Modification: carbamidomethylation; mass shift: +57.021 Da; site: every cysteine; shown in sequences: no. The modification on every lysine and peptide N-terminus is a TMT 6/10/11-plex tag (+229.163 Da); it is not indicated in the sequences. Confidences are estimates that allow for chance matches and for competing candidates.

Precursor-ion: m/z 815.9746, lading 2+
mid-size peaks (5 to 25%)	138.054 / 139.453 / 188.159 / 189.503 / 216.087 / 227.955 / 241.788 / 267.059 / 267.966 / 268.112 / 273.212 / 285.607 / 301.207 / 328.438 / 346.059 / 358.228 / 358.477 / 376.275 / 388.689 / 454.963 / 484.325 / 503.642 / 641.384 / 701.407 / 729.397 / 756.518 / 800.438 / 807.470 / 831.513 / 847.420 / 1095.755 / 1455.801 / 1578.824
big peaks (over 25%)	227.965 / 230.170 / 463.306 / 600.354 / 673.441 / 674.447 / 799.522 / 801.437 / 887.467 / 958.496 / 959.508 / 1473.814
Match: AGLEEASAPISK
Match confidence: almost certain
Calculated mass: 1629.9343 Da; Mass error: +0.2 ppm; Source protein: rRNA biogenesis protein RRP5 (Rrp5, Q9VC94); Residues: 799-810; Taxon: Drosophila melanogaster; Stretches of unproven order: L3-E4, P9-I10
Peak labels: whole tag 230.170, a1 273.212, b1 301.207, b2 358.228, y1 376.275, y2 463.306, b4 600.354, y4 673.441, a5 701.407, b5 729.397, b6 800.438, y6 831.513, b7 887.467, b8 958.496, b8 13C 959.508

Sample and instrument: The sample was prepared from Drosophila melanogaster. Sample conditions: material: embryos; time: 18-24 h after egg laying; extract: anti-HA immunoprecipitation; mixed conditions: BRWD3-HA IP and Oregon-R control IP, 3 replicates each. The proteins were cleaved with trypsin. The peptide ions were fragmented by HCD; the mass spectrometer was Orbitrap Fusion.